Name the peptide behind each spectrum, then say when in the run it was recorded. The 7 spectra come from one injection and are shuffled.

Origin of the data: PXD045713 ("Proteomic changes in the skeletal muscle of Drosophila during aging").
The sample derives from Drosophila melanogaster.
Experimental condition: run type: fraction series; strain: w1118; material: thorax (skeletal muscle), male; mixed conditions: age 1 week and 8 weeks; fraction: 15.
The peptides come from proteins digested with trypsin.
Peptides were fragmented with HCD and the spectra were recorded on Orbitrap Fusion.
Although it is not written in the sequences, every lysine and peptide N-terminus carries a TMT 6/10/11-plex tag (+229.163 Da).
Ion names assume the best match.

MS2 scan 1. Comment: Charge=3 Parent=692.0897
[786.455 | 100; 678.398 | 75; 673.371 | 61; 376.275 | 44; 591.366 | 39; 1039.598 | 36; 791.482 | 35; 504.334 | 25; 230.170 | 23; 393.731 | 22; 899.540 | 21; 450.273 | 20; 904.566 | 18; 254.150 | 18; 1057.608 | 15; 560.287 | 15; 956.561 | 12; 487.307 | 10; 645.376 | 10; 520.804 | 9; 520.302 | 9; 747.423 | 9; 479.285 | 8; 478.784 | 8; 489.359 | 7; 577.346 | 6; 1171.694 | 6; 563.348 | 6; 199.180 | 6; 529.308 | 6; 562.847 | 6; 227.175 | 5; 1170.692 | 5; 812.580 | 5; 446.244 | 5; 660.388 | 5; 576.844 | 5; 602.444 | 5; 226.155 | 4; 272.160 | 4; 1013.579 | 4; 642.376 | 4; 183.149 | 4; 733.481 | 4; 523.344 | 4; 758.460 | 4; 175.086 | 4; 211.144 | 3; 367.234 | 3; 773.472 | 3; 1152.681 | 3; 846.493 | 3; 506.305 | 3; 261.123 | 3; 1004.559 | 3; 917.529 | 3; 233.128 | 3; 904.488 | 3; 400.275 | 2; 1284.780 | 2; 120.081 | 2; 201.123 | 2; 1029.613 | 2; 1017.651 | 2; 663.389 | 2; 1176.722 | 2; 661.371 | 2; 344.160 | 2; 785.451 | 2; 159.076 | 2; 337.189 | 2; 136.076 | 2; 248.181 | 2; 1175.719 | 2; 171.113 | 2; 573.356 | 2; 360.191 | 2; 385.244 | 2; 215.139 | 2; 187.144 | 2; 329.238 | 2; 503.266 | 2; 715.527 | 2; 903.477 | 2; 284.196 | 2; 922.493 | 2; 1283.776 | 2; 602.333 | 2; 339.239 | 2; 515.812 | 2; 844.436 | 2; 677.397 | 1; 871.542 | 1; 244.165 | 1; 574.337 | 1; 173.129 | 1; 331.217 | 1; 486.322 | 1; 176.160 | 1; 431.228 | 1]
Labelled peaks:
376.28 y1
504.33 y2
591.37 y3
678.40 y4
791.48 y5
904.57 y6
1017.65 y7
1175.72 y9
331.22 b1
446.24 b2
503.27 b3
560.29 b4
673.37 b5
786.46 b6
899.54 b7
956.56 b8
1057.61 b9
1170.69 b10
1283.78 b11
486.32 y2-H2O
487.31 y2-NH3
573.36 y3-H2O
574.34 y3-NH3
660.39 y4-H2O
661.37 y4-NH3
773.47 y5-H2O
1039.60 b9-H2O
1152.68 b10-H2O
645.38 a5
758.46 a6
871.54 a7
1029.61 a9
159.08 int GT
171.11 int GI
173.13 int LS-CO
187.14 int TL-CO
199.18 int IL-CO
201.12 int LS
215.14 int TL
227.18 int IL
254.15 int IGT-H2O
272.16 int IGT
284.20 int GIL
385.24 int LIGT
230.17 whole tag
1171.69 b10+i
1176.72 y9+i
1284.78 b11+i
Top candidate: TDGGILIGTLLLSSQK
ID confidence: 99%
Eluted at 134.8 min

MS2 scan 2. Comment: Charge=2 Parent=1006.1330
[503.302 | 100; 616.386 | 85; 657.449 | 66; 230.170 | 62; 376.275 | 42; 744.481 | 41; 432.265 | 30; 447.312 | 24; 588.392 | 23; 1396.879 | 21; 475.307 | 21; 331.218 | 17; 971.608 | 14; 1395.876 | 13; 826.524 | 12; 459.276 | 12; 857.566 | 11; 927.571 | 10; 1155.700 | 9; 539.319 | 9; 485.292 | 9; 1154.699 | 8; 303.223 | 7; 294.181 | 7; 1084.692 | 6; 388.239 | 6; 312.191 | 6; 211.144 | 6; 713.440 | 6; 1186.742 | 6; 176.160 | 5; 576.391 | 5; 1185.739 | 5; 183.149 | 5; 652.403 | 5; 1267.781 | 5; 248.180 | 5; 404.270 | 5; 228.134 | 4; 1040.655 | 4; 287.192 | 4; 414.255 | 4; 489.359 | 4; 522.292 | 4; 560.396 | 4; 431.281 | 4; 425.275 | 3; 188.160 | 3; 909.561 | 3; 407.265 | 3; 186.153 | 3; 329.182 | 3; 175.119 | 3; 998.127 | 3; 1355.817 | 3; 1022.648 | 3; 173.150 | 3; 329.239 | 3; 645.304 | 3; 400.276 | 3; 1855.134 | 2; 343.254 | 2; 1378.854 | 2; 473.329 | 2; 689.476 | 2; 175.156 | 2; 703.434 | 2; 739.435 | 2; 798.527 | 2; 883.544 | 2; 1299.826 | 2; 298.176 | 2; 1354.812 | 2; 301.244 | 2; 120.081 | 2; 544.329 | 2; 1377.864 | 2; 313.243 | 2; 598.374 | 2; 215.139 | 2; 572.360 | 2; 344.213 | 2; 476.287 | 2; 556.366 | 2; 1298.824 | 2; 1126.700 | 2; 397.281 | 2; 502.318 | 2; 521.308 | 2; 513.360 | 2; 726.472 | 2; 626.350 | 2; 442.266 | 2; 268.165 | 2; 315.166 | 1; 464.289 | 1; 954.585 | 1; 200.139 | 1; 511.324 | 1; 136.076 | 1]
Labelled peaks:
376.28 y1
447.31 y2
560.40 y3
657.45 y4
744.48 y5
857.57 y6
971.61 y7
1084.69 y8
1185.74 y9
1298.82 y10
1395.88 y11
331.22 b1
432.27 b2
503.30 b3
616.39 b4
713.44 b5
826.52 b6
927.57 b7
1040.66 b8
1154.70 b9
1267.78 b10
1354.81 b11
726.47 y5-H2O
954.59 y7-NH3
1377.86 y11-H2O
1378.85 y11-NH3
414.26 b2-H2O
485.29 b3-H2O
598.37 b4-H2O
909.56 b7-H2O
1022.65 b8-H2O
303.22 a1
404.27 a2
475.31 a3
588.39 a4
798.53 a6
1126.70 a9
183.15 int LP-CO
200.14 int LN-CO
211.14 int LP
215.14 int LT
228.13 int LN
294.18 int PLT-H2O
298.18 int ISP
312.19 int PLT
315.17 int NIS
329.18 int TLN
425.28 int LPLT
442.27 int LTLN
539.32 int PLTLN
652.40 int PLTLNI
230.17 whole tag
1155.70 b9+i
1186.74 y9+i
1299.83 y10+i
1355.82 b11+i
1396.88 y11+i
Top candidate: TTALPLTLNISPLAK
ID confidence: 99%
Eluted at 126.0 min

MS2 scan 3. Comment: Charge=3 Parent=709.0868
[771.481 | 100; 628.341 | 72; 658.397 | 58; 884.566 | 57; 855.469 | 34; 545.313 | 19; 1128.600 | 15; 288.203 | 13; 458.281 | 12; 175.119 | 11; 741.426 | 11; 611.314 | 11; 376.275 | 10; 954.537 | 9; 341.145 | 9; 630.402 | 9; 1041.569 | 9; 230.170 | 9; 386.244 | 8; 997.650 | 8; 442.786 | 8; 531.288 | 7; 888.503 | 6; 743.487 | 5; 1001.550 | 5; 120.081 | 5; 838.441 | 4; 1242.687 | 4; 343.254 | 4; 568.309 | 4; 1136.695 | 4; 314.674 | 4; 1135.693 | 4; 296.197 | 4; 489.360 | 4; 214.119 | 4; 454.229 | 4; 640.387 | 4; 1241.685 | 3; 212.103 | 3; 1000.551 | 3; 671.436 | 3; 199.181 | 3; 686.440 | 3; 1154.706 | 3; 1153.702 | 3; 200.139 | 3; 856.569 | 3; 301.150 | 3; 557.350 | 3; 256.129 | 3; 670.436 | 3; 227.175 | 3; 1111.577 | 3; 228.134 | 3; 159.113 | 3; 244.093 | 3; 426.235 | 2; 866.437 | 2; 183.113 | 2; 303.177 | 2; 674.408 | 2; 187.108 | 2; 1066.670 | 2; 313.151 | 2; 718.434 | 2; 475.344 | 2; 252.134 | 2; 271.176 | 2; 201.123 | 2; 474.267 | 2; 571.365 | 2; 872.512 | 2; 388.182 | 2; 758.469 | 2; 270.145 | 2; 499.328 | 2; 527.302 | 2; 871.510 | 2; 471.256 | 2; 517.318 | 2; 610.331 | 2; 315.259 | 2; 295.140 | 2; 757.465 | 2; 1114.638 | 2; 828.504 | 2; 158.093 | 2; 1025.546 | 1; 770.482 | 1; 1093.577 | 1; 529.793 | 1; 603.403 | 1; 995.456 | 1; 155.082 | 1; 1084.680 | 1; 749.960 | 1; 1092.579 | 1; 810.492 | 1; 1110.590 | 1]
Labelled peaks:
175.12 y1
288.20 y2
474.27 y4
531.29 y5
628.34 y6
314.67 y6²⁺
741.43 y7
855.47 y8
954.54 y9
1041.57 y10
1128.60 y11
1241.69 y12
343.25 b1
458.28 b2
545.31 b3
658.40 b4
771.48 b5
884.57 b6
997.65 b7
1084.68 b8
158.09 y1-NH3
271.18 y2-NH3
610.33 y6-H2O
611.31 y6-NH3
838.44 y8-NH3
1110.59 y11-H2O
1111.58 y11-NH3
527.30 b3-H2O
640.39 b4-H2O
1066.67 b8-H2O
1153.70 b9-H2O
315.26 a1
517.32 a3
630.40 a4
743.49 a5
856.57 a6
155.08 int PG
159.11 int SV-CO
183.11 int SI-H2O
187.11 int SV
199.18 int IL-CO
200.14 int NL-CO
201.12 int SI
212.10 int PGG
214.12 int VN
227.18 int IL
228.13 int NL
244.09 int GGE
301.15 int SVN
341.15 int PGGE
388.18 int SSVN
454.23 int PGGEL
230.17 whole tag
1154.71 b9-H2O+i
1242.69 y12+i
Top candidate: LDSILLLSSVNLPGGELR
ID confidence: 99%
Likely interfering peptide: LDVLSNELFINM[Oxidation]LK/3 at m/z 708.41, with y1 376.28, y2 489.36, b3 557.35, b4 670.44, b5 757.47, b6 871.51, b7 1000.55
Eluted at 141.4 min

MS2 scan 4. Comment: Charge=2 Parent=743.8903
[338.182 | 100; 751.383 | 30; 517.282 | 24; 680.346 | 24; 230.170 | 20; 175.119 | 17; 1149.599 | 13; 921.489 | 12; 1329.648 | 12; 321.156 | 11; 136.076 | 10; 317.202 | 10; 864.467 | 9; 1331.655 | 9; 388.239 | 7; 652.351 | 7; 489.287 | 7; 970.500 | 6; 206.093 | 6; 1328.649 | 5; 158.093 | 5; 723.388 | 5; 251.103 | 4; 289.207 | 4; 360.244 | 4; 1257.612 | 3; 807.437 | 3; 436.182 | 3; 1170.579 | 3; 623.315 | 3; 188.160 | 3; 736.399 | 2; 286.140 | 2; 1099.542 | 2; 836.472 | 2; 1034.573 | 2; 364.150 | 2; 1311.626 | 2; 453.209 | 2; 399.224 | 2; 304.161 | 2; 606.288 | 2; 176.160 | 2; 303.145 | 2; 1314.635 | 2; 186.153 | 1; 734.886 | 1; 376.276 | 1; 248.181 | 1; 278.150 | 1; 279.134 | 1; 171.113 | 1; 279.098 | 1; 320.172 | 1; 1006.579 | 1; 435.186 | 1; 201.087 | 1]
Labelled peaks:
175.12 y1
338.18 y2
453.21 y3
623.32 y5
736.40 y6
807.44 y7
970.50 y8
1099.54 y9
1170.58 y10
317.20 b1
388.24 b2
517.28 b3
680.35 b4
751.38 b5
864.47 b6
921.49 b7
1034.57 b8
1149.60 b9
158.09 y1-NH3
320.17 y2-H2O
321.16 y2-NH3
436.18 y3-NH3
606.29 y5-NH3
289.21 a1
360.24 a2
489.29 a3
652.35 a4
723.39 a5
836.47 a6
1006.58 a8
734.89 precursor-H2O²⁺
171.11 int LG
201.09 int AE
251.10 int DY-CO
279.10 int DY
286.14 int GLD
364.15 int AEY
399.22 int LGLD
435.19 int AEYA
136.08 immonium Y
230.17 whole tag
Top candidate: SAEYALGLDYR
ID confidence: 99%
Eluted at 58.8 min

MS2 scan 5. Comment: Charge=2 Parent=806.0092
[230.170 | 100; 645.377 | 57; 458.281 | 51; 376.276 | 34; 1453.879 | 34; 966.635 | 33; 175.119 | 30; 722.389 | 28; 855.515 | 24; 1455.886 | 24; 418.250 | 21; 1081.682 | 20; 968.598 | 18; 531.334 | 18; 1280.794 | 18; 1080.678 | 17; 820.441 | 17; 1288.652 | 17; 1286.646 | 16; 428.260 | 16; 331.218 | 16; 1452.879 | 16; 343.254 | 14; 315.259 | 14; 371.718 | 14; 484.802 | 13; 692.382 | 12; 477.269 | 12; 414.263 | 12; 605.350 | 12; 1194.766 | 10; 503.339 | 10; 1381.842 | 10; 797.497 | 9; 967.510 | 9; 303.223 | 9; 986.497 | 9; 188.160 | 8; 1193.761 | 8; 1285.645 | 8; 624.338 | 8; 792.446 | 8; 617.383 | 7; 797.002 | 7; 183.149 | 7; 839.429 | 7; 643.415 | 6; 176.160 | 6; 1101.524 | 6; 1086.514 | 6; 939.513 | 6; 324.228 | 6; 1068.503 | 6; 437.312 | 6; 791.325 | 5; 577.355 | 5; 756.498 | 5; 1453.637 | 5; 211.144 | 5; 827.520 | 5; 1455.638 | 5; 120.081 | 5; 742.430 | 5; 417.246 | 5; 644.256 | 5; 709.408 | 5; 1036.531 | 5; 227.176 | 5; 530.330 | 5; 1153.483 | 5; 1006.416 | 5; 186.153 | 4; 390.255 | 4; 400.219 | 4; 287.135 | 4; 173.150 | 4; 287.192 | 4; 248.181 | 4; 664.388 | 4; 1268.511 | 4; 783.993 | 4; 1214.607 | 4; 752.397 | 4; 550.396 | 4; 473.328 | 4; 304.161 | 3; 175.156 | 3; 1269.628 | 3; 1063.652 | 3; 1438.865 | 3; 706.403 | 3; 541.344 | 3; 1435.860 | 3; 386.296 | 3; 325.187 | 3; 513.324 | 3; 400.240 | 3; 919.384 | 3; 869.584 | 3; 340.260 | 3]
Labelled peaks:
175.12 y1
304.16 y2
417.25 y3
530.33 y4
643.42 y5
756.50 y6
869.58 y7
966.64 y8
1080.68 y9
1193.76 y10
1280.79 y11
331.22 b1
418.25 b2
531.33 b3
645.38 b4
742.43 b5
855.52 b6
968.60 b7
1081.68 b8
1194.77 b9
287.14 y2-NH3
400.22 y3-NH3
400.24 b2-H2O
513.32 b3-H2O
303.22 a1
390.26 a2
503.34 a3
617.38 a4
827.52 a6
797.00 precursor-H2O²⁺
797.50 precursor-NH3²⁺
324.23 int PII
325.19 int LNP
340.26 int IIL
437.31 int PIIL
550.40 int PIILL
230.17 whole tag
Top candidate: TSLNPIILLLER
ID confidence: 99%
Eluted at 142.2 min

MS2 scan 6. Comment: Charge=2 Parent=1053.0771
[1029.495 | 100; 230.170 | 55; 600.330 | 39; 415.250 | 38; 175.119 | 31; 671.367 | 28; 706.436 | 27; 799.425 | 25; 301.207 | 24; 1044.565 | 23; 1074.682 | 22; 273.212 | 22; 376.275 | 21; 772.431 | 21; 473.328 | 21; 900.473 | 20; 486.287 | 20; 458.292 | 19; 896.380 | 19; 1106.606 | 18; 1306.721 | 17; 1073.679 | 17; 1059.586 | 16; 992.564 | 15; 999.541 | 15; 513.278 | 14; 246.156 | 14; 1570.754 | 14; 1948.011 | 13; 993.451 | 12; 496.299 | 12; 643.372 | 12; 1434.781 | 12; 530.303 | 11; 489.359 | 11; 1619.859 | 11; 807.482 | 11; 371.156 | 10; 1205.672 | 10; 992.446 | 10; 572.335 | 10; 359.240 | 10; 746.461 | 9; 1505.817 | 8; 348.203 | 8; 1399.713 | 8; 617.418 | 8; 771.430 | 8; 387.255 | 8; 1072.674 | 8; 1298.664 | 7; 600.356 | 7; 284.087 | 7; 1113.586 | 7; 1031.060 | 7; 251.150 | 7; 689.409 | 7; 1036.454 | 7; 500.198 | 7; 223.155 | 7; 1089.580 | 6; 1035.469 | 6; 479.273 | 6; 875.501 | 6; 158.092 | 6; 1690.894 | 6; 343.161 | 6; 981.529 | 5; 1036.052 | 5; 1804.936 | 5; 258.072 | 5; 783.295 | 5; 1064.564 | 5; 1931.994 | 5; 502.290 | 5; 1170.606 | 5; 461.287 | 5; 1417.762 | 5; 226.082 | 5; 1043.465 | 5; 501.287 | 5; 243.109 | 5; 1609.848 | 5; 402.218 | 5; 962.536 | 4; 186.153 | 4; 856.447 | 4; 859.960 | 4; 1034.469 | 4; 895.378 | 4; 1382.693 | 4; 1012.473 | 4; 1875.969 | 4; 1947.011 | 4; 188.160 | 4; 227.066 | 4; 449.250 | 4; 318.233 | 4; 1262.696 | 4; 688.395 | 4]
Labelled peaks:
175.12 y1
246.16 y2
359.24 y3
496.30 y4
706.44 y6
807.48 y7
992.56 y9
1106.61 y10
1205.67 y11
1306.72 y12
1434.78 y13
1505.82 y14
1619.86 y15
1690.89 y16
1804.94 y17
301.21 b1
415.25 b2
486.29 b3
600.33 b4
671.37 b5
799.43 b6
900.47 b7
999.54 b8
1113.59 b9
1170.61 b10
1298.66 b11
1399.71 b12
1609.85 b14
158.09 y1-NH3
479.27 y4-NH3
689.41 y6-NH3
1089.58 y10-NH3
1417.76 y13-NH3
981.53 b8-H2O
1382.69 b12-NH3
273.21 a1
387.26 a2
458.29 a3
572.34 a4
643.37 a5
771.43 a6
1044.57 precursor-NH3²⁺
223.16 int LH-CO
251.15 int LH
348.20 int PLH
449.25 int TPLH
461.29 int PLHI
230.17 whole tag
Top candidate: ANANAQTVNGQTPLHIAR
ID confidence: 99%
Eluted at 36.9 min

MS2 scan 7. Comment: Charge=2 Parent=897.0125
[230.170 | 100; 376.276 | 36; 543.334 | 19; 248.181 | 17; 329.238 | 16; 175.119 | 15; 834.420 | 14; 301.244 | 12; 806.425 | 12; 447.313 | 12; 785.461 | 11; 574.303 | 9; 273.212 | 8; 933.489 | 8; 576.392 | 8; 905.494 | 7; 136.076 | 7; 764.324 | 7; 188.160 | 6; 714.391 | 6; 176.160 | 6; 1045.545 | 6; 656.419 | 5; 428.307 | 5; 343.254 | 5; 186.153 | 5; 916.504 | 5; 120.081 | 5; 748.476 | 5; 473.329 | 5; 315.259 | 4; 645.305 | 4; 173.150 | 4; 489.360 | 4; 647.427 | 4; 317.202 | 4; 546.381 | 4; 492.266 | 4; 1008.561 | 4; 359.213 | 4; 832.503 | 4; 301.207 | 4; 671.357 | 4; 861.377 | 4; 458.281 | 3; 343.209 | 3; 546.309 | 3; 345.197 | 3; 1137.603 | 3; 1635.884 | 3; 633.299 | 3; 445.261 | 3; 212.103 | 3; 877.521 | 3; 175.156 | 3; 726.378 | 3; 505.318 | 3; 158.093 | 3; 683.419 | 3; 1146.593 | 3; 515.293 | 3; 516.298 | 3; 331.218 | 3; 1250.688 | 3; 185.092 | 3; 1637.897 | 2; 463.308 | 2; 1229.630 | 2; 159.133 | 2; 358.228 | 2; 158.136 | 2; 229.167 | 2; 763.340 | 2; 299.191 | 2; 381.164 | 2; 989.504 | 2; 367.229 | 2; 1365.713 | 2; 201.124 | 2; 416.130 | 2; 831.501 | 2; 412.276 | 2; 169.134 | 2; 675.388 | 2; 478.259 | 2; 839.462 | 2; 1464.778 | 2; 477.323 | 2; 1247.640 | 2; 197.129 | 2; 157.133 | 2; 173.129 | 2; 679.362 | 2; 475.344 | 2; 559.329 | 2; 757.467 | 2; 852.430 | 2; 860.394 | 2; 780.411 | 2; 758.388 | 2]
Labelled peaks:
376.28 y1
447.31 y2
546.38 y3
647.43 y4
748.48 y5
877.52 y6
1008.56 y7
1137.60 y8
1250.69 y9
1365.71 y10
1464.78 y11
329.24 b1
428.31 b2
543.33 b3
656.42 b4
785.46 b5
916.50 b6
1045.55 b7
1146.59 b8
1247.64 b9
1229.63 b9-H2O
301.24 a1
757.47 a5
230.17 whole tag
Top candidate: VVDLEMETTVAK
ID confidence: 99%
Eluted at 84.1 min